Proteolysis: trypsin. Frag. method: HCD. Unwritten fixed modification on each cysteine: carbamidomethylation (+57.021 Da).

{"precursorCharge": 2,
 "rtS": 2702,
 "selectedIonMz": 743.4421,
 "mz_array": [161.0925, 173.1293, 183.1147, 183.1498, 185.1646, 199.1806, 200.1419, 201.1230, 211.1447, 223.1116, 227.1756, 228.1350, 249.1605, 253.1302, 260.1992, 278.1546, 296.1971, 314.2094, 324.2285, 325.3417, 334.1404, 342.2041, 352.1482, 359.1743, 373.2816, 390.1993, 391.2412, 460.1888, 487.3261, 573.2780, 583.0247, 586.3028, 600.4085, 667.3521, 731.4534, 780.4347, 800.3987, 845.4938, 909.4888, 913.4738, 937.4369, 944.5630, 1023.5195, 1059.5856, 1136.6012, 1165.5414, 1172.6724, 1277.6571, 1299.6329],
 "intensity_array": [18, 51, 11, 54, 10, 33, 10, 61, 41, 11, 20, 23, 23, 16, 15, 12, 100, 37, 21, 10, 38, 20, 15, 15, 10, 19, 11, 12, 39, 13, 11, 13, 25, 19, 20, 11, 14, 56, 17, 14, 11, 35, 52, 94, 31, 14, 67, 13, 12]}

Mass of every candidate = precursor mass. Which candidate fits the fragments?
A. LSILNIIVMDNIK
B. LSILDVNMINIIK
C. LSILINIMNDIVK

B, that is, LSILDVNMINIIK. Count the b and y ions that match: 5 for A, 11 for B and 4 for C.

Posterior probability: 99%
Interpreted peaks: 173.13 = a2, 183.11 = b2-H2O, 199.18 = internal-IL-CO, 200.14 = internal-IN-CO, 201.12 = b2, 227.18 = internal-IL, 228.14 = internal-IN, 260.20 = y2, 296.20 = b3-H2O, 314.21 = b3, 342.20 = internal-ILD, 359.17 = internal-NMI, 373.28 = y3, 460.19 = internal-DVNM, 487.33 = y4, 600.41 = y5, 731.45 = y6, 845.49 = y7, 944.56 = y8, 1059.59 = y9, 1172.67 = y10
Probably mixed in: TSYINEIFELMK (2+), giving 278.15 = y2, 391.24 = y3, 667.35 = y5, 780.43 = y6, 1023.52 = y8, 1136.60 = y9